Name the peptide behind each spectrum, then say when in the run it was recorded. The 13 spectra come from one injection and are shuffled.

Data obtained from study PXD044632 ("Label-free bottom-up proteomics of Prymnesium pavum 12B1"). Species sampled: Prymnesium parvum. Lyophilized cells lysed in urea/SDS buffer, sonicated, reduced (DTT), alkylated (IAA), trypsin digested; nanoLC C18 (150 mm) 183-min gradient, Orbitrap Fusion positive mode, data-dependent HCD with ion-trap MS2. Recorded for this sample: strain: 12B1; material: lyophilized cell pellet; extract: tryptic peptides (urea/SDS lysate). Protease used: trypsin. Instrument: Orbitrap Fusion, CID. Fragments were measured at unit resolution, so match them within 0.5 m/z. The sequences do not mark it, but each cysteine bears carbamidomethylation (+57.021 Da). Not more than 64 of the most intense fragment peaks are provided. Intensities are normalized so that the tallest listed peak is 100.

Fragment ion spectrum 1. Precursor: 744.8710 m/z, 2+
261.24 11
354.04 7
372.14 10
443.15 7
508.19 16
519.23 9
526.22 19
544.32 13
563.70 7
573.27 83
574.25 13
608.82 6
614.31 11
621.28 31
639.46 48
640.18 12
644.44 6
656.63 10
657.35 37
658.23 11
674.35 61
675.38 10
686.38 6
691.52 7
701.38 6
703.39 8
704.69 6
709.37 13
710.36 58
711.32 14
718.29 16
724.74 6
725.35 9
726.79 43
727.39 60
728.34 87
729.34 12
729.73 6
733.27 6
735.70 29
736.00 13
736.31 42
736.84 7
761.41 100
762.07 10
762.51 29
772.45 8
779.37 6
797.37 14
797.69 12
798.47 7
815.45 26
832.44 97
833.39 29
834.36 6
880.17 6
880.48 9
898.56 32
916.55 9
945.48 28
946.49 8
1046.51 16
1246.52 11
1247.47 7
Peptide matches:
* EIEATLASTPEEAK, probability 0.99
Marked peaks:
y7 761.41
y8 832.44
b7 728.34
y5 573.27
y6 674.35
b7-H2O 710.36
precursor-H2O++ 736.31
b6 657.35
b9-H2O 898.56
y8 iso1 833.39
y9 945.48
b8 815.45
b5-H2O 526.22
y10 1046.51
b8-H2O 797.37
b7-H2O iso1 711.32
b5 544.32
y5 iso1 574.25
b7 iso1 729.34
y12 1246.52
b6 iso1 658.23
y6 iso1 675.38
b3 372.14
b9 916.55
y9 iso1 946.49
y12 iso1 1247.47
b3-H2O 354.04
b4 443.15
Eluted at 57.9 min

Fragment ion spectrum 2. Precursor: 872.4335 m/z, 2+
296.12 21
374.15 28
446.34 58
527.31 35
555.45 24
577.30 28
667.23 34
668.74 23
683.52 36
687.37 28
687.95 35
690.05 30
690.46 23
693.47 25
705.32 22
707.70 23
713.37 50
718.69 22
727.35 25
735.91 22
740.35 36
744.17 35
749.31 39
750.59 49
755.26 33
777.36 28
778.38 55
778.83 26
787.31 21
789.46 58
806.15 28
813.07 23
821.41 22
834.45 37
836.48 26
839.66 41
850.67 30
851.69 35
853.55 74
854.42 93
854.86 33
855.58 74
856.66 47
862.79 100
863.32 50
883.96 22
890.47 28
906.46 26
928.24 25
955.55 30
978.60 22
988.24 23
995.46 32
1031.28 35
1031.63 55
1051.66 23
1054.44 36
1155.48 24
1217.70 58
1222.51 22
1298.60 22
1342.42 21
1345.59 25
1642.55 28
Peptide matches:
* AVVEGAGEGNAVLMGVDR, probability 0.99
Marked peaks:
y7 789.46
y4 446.34
y12 1217.70
y10 1031.63
b8 713.37
precursor-H2O++ 863.32
b12 1054.44
b6 527.31
b11 955.55
y5 577.30
y14 1345.59
y6 690.46
b14 1298.60
y16++ 787.31
Eluted at 79.1 min

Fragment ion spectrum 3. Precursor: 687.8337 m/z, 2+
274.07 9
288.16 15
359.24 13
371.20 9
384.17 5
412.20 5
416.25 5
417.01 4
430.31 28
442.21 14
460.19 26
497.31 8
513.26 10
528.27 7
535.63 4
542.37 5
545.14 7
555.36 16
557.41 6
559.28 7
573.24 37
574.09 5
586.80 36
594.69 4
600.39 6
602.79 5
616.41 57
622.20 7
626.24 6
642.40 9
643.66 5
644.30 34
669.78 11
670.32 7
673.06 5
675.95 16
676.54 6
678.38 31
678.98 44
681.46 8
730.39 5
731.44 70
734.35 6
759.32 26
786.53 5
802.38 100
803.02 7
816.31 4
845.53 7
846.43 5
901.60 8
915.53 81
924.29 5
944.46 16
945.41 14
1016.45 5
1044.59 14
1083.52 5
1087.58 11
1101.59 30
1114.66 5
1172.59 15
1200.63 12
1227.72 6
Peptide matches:
* MAAGELADGEAALR, probability 0.99
Marked peaks:
y8 802.38
y9 915.53
y7 731.44
y6 616.41
precursor-H2O++ 678.98
b6 573.24
y12++ 586.80
b7 644.30
y11 1101.59
y4 430.31
b8 759.32
b5 460.19
b6-H2O 555.36
y2 288.16
y12 1172.59
y10 1044.59
b10 945.41
b5-H2O 442.21
y3 359.24
b13 1200.63
b12 1087.58
b3 274.07
y5 559.28
b7-H2O 626.24
y11-H2O 1083.52
b6 iso1 574.09
b11 1016.45
y4-H2O 412.20
b9 816.31
Eluted at 70.8 min

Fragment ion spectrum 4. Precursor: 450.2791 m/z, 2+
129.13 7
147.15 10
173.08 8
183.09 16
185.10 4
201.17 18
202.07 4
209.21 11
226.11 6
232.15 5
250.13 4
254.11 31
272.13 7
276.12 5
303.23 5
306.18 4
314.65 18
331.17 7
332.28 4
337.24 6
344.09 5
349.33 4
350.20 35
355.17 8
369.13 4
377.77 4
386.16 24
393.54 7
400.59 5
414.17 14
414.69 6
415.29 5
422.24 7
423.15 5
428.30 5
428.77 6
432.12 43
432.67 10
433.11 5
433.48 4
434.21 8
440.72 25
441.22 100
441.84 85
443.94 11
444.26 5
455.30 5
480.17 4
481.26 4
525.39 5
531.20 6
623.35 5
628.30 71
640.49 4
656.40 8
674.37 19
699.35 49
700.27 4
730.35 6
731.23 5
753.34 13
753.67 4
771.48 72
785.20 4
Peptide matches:
* KPTLEAIK, probability 0.99
Marked peaks:
precursor-H2O++ 441.22
y7 771.48
y7++ 386.16
y6 674.37
b7 753.34
b2-NH3 209.21
y1 147.15
y6-H2O 656.40
y1-H2O 129.13
b4-H2O 422.24
y3 331.17
b2 226.11
b6-NH3 623.35
b6 640.49
Eluted at 25.5 min

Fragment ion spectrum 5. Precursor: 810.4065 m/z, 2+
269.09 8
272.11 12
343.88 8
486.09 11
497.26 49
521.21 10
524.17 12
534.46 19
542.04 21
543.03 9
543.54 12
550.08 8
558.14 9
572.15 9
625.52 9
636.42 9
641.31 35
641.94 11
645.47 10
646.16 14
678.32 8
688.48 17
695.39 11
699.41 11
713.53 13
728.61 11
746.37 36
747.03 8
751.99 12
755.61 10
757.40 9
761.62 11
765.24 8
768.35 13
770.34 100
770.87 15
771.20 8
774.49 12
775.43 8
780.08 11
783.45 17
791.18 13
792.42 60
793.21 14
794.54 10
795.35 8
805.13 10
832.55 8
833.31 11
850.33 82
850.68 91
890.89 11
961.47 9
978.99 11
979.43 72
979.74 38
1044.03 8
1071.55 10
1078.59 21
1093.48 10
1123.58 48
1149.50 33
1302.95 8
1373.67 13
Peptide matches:
* GAAAAEAVEPQQPQPR, probability 0.99
Marked peaks:
b9 770.34
y7 850.68
y8 979.43
y4 497.26
b12 1123.58
y14++ 746.37
b8 641.31
y10 1149.50
b7 542.04
y9 1078.59
b7-H2O 524.17
y2 272.11
y7-NH3 833.31
b7 iso1 543.03
y5 625.52
y8-H2O 961.47
y7-H2O 832.55
Eluted at 39.8 min

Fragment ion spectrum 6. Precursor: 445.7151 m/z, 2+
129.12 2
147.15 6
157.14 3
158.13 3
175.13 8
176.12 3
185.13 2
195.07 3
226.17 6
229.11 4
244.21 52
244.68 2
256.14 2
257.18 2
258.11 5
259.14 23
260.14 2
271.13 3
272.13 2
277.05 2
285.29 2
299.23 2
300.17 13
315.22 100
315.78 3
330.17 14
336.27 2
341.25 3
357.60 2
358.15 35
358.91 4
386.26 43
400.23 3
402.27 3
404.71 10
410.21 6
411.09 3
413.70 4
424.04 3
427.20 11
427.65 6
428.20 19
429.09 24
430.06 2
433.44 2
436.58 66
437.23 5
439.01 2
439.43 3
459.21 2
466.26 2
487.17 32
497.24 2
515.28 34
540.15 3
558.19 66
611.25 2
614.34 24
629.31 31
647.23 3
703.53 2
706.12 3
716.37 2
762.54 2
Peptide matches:
* EM[+15.9949]VEAAPK, probability 0.99
Marked peaks:
y3 315.22
precursor-H2O++ 436.58
b5-H2O 558.19
y2 244.21
y4 386.26
b3-H2O 358.15
y5 515.28
b4-H2O 487.17
b6-H2O 629.31
y6 614.34
b2-H2O 259.14
y2-H2O 226.17
y1 147.15
y5++ 258.11
b6 647.23
y1-H2O 129.12
b2 277.05
y5-H2O 497.24
Eluted at 12.5 min

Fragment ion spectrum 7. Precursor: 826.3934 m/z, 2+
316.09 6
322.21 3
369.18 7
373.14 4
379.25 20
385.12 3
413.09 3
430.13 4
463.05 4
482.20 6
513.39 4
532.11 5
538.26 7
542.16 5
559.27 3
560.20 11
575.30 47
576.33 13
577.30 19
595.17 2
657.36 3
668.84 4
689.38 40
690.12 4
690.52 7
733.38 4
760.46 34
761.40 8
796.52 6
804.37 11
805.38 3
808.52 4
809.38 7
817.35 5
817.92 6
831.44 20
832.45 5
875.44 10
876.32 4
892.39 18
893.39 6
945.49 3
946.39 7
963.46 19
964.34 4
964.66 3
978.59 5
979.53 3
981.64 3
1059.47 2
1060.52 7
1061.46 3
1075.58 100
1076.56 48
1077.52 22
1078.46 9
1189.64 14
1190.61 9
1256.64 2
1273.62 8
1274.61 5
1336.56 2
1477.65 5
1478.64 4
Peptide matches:
* GEEFNPFAANPVGFR, probability 0.99
Marked peaks:
y10 1075.58
y10 iso1 1076.56
y5 575.30
y6 689.38
y7 760.46
b10 1077.52
y3 379.25
y8 831.44
b9 963.46
b5 577.30
b8 892.39
y11 1189.64
y5 iso1 576.33
b5-NH3 560.20
b7-NH3 804.37
b8-NH3 875.44
y11 iso1 1190.61
b10 iso1 1078.46
b12 1273.62
y7 iso1 761.40
b9-NH3 946.39
b10-NH3 1060.52
b8 iso1 893.39
b3 316.09
y9 978.59
y8 iso1 832.45
b14 1477.65
b12 iso1 1274.61
y12++ 668.84
b14 iso1 1478.64
b9 iso1 964.34
y13++ 733.38
b8-NH3 iso1 876.32
b9-H2O 945.49
b5-H2O 559.27
y9 iso1 979.53
b10-NH3 iso1 1061.46
b6-NH3 657.36
y2 322.21
b7-NH3 iso1 805.38
b10-H2O 1059.47
b12-NH3 1256.64
Eluted at 104.1 min

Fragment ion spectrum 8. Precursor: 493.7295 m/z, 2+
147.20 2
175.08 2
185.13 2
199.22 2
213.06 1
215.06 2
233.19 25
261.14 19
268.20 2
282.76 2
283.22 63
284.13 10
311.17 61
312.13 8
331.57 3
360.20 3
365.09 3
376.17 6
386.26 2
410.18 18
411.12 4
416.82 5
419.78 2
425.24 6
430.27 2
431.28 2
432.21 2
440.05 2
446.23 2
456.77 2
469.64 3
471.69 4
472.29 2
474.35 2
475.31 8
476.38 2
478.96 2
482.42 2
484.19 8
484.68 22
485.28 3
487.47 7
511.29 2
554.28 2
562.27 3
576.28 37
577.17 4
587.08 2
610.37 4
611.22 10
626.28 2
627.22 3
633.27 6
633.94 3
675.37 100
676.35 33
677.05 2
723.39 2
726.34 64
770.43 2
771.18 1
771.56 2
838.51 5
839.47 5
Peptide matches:
* FLDGESYR, probability 0.99
Marked peaks:
y6 726.34
a2 233.19
precursor-H2O++ 484.68
b2 261.14
y5 611.22
b3 376.17
y3 425.24
y7 839.47
b5 562.27
y1 175.08
Eluted at 53.4 min

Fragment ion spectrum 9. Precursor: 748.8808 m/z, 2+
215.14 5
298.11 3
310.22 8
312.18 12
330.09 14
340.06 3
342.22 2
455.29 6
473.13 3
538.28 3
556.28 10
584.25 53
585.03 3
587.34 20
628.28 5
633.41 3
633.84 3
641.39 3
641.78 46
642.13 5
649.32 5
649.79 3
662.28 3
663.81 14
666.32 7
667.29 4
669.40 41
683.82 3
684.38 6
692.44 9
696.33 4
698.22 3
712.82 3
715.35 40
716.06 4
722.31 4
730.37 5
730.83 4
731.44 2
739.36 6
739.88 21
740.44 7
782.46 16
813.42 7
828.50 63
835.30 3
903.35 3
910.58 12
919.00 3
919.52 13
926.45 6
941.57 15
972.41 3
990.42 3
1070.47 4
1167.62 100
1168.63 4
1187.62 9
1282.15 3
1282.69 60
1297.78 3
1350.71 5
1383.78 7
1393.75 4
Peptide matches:
* ITDPEIIQNYYK, probability 0.99
Marked peaks:
y9 1167.62
y6 828.50
y10 1282.69
y9++ 584.25
y10++ 641.78
b6 669.40
y5 715.35
precursor-H2O++ 739.88
y4 587.34
b7 782.46
y7 941.57
b3 330.09
b3-H2O 312.18
b8 910.58
b5 556.28
y11++ 692.44
b10 1187.62
y2 310.22
y11 1383.78
y3-H2O 455.29
b11 1350.71
b2 215.14
y9 iso1 1168.63
b5-H2O 538.28
a6 641.39
Eluted at 83.1 min

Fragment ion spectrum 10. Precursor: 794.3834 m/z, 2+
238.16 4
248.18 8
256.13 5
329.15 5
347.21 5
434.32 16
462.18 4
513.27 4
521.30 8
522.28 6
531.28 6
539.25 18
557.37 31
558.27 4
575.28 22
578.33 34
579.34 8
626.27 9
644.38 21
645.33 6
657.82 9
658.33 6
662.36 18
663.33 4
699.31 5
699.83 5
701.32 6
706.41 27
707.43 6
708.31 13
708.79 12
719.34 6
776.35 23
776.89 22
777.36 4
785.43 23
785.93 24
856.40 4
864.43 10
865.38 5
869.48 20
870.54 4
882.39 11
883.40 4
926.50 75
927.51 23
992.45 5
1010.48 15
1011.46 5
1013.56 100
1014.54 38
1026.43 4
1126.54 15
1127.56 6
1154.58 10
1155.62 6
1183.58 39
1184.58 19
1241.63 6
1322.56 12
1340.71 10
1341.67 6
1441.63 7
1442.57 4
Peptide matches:
* ATTMGLSGYQGSSVTK, probability 0.99
Marked peaks:
y10 1013.56
y9 926.50
y12 1183.58
y10 iso1 1014.54
y6 578.33
b6-H2O 557.37
y7 706.41
precursor-H2O++ 785.43
y9 iso1 927.51
b6 575.28
b7-H2O 644.38
y8 869.48
y12 iso1 1184.58
b7 662.36
y4 434.32
y11 1126.54
b10 1010.48
y14++ 708.31
b14-H2O 1322.56
b9 882.39
b9-H2O 864.43
b12 1154.58
b14 1340.71
y13++ 657.82
y5 521.30
y2 248.18
y6 iso1 579.34
b15 1441.63
b12 iso1 1155.62
b13 1241.63
y11 iso1 1127.56
y7 iso1 707.43
b8-H2O 701.32
b14 iso1 1341.67
b8 719.34
b10 iso1 1011.46
b3-H2O 256.13
b9-H2O iso1 865.38
y3-H2O 329.15
y3 347.21
b10-H2O 992.45
b9 iso1 883.40
b15 iso1 1442.57
y8 iso1 870.54
b5 462.18
b7 iso1 663.33
Eluted at 58.5 min

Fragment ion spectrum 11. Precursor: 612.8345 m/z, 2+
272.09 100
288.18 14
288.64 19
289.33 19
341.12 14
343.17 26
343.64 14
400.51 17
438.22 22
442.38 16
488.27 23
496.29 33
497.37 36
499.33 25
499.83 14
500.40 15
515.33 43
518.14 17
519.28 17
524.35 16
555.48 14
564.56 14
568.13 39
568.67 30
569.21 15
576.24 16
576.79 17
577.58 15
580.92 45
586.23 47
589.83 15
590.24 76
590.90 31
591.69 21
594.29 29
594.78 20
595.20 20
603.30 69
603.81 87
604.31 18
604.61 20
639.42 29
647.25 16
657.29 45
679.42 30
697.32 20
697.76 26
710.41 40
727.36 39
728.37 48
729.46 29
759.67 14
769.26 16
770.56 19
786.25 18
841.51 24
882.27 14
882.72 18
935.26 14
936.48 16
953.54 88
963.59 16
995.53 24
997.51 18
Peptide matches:
* GAALAALAADGAPR, probability 0.99
Marked peaks:
y2 272.09
b12 953.54
precursor-H2O++ 603.81
y6 586.23
y7 657.29
y5 515.33
b9 710.41
b8 639.42
y3 343.17
y9 841.51
y8 770.56
b11 882.27
Eluted at 69.7 min

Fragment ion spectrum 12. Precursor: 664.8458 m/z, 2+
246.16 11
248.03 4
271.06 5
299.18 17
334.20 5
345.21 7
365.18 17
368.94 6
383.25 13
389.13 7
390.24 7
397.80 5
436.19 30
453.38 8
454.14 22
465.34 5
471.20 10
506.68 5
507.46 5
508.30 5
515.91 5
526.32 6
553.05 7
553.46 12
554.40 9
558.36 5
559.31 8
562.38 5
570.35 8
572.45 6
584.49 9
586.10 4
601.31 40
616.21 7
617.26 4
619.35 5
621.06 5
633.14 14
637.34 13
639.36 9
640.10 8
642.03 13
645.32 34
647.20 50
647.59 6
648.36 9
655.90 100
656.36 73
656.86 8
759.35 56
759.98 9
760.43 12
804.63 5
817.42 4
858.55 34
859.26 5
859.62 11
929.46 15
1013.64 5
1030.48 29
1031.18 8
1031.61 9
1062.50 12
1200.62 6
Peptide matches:
* QGITAVNGNEVAR, probability 0.99
Marked peaks:
precursor-H2O++ 655.90
y7 759.35
y12++ 601.31
y6 645.32
y8 858.55
y10 1030.48
b5-NH3 454.14
b3 299.18
y9 929.46
b4-NH3 383.25
y2 246.16
b5 471.20
b5-H2O 453.38
b6 570.35
y3 345.21
y11++ 572.45
y12 1200.62
y10++ 515.91
y9++ 465.34
Eluted at 43.4 min

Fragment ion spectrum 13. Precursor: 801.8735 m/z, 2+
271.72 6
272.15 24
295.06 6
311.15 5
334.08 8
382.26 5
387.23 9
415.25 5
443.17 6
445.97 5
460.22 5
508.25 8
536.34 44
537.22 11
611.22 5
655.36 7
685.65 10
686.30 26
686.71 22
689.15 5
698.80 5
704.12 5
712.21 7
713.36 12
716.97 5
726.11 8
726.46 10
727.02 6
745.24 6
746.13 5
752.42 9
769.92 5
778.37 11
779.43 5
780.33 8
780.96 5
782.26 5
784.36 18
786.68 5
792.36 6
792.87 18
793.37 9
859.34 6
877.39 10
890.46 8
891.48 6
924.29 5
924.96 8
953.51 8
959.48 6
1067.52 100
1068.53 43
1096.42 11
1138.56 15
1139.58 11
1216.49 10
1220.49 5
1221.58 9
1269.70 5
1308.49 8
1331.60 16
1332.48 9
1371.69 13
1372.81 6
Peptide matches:
* GLYMAPDEPEIDPR, probability 0.99
Marked peaks:
y9 1067.52
b5 536.34
y9 iso1 1068.53
y2 272.15
precursor-H2O++ 792.87
b12 1331.60
y10 1138.56
b5 iso1 537.22
y10 iso1 1139.58
b8 877.39
b11 1216.49
y6 726.46
b12 iso1 1332.48
y3 387.23
a5 508.25
b3 334.08
y8-NH3 953.51
b8-H2O 859.34
y12++ 716.97
y11 1269.70
Eluted at 82.7 min